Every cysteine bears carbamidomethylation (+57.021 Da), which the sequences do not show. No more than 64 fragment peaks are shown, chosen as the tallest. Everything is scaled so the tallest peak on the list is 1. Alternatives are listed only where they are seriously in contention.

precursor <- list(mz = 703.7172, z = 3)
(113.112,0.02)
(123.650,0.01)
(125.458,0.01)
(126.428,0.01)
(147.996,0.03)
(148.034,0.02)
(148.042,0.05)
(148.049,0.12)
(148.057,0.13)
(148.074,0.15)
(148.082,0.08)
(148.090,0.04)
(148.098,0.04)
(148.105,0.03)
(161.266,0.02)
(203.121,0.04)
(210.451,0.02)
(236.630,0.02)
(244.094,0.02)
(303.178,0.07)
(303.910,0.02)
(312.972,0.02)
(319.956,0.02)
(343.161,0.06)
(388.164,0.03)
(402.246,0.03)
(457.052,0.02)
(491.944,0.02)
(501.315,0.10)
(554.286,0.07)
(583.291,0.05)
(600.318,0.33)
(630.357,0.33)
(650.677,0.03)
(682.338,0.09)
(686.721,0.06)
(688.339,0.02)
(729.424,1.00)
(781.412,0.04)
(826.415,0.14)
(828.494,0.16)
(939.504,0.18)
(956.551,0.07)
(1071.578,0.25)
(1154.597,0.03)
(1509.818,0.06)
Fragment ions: 303.178 = y2 +QR, 402.246 = y3 +V, 501.315 = y4 +V, 630.357 = y5 +E, 729.424 = y6 +V, 828.494 = y7 +V, 956.551 = y8 +Q, 1071.578 = y9 +D, 1509.818 = y13, 600.318 = b6, 826.415 = b8 +PE, 939.504 = b9 +L, 583.291 = b6-NH3, 203.121 = a2, 244.094 = int DQ, 343.161 = int VDQ, 388.164 = int MGQA, 554.286 = int PELVD, 682.338 = int PELVDQ
Likeliest peptide: VMGQALPELVDQVVEVVQR
Reliability: 99%
Alternatives: -
Calculated monoisotopic mass: 2108.1300 Da

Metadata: The protein sample was treated with trypsin for digestion. The spectra were recorded on Orbitrap Fusion Lumos. Processing: isotope clusters collapsed and converted to charge 1; other peaks left as measured.